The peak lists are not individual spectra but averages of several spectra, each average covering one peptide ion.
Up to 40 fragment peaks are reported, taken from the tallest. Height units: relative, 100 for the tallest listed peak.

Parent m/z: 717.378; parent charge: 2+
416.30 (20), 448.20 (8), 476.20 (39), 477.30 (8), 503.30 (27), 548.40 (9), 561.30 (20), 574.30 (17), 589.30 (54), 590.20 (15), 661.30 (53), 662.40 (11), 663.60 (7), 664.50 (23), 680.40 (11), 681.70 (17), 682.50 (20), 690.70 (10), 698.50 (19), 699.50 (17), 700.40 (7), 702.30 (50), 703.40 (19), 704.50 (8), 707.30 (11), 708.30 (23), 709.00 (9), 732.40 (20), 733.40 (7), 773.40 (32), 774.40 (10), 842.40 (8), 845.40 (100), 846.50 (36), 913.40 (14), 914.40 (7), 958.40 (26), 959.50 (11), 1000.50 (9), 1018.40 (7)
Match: Q[Gln->pyro-Glu]VQHILASASPSGR
Estimated probability: 99%
Not ruled out: none
Modifications: cyclisation to pyroglutamate on Q1 | Bond coverage: 8 of 13 | Organism: Rattus norvegicus
Peaks accounted for: {"y4": 416.30, "a4": 448.20, "b4": 476.20, "b4 iso1": 477.30, "y5": 503.30, "y11 2+": 548.40, "a5": 561.30, "y6": 574.30, "b5": 589.30, "b5 iso1": 590.20, "y7": 661.30, "y7 iso1": 662.40, "b6": 702.30, "b6 iso1": 703.40, "p-H2O 2+": 708.30, "y8": 732.40, "y8 iso1": 733.40, "b7": 773.40, "b7 iso1": 774.40, "b8-H2O": 842.40, "y9": 845.40, "y9 iso1": 846.50, "b9-H2O": 913.40, "y10": 958.40, "y10 iso1": 959.50, "b10-H2O": 1000.50, "b10": 1018.40}

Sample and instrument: The sample originates from Rattus norvegicus. Ion dissociation was performed by CID. Fragment masses are of low resolution, good to about 0.5 m/z.